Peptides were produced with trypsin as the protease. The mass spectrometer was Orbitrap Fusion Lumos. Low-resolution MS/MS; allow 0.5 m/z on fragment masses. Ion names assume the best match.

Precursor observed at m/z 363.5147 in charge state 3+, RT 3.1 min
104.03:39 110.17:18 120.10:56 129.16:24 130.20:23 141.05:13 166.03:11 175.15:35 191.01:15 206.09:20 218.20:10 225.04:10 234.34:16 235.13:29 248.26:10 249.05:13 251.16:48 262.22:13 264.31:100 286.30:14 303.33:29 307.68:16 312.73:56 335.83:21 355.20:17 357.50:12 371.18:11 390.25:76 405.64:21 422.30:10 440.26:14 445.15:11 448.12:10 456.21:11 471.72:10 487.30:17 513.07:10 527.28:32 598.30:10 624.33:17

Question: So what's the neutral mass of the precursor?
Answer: A neutral mass of 1087.522 Da follows from (m/z − 1.00728) × 3.

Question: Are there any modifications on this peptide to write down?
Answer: None.

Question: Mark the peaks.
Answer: 175.15: y1, 303.33: y2, 390.25: y3, 527.28: y4, 264.31: y4 2+, 624.33: y5, 312.73: y5 2+, 405.64: y7 2+, 251.16: a2, 104.03: M immonium, 110.17: H immonium, 120.10: F immonium

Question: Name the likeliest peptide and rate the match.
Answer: MFADPHSKR
Reliability: 0.99

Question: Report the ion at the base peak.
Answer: At m/z 264.31: y4 2+, corresponding to the last 4 residues (HSKR), charge 2+.